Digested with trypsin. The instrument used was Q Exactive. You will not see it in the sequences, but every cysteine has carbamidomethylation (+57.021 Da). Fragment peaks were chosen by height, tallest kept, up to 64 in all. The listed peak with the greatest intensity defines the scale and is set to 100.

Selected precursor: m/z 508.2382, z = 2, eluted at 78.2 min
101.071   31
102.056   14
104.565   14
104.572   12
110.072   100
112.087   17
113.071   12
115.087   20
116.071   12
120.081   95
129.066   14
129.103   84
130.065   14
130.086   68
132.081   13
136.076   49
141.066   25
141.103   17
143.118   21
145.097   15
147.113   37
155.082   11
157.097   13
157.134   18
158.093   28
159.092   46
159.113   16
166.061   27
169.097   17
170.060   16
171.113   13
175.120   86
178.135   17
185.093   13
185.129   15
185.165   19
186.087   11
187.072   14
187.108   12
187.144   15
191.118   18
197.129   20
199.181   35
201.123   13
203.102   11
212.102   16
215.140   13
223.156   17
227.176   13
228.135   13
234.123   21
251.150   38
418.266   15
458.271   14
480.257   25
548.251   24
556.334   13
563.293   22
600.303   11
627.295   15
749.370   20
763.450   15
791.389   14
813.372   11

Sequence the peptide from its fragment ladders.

The uncharged mass of the precursor at m/z 508.2382 (2+) is 1014.462 Da.

y series, C-terminal end first, starting from the mass of water plus a proton (19.018):
y1 175.120: +156.102 = R
y? 480.257: +305.137 = a gap, left open
y? 627.295: +147.038 = M(+15.99)
y? 813.372: +186.077 = W
Last y -> MH+ (whole peptide): 202.10 = tentatively A + M, or T + T, order unknown

From these steps alone: [gap 202.10]WM[+15.9949][gap 305.137]R.

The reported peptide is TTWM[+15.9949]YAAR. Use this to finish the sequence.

202.10: TT, 202.095 by calculation
305.137: YAA, 305.138 by calculation
Whole peptide: calculated 1014.459 Da, measured 1014.462.

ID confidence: confident
Annotated peaks:
m/z 175.120: y1
m/z 480.257: y4
m/z 627.295: y5
m/z 813.372: y6
m/z 203.102: b2
m/z 158.093: y1-NH3
m/z 563.293: y5-CH4SO
m/z 749.370: y6-CH4SO
m/z 185.093: b2-H2O
m/z 112.087: immonium R-NH3
m/z 136.076: immonium Y
m/z 159.092: immonium W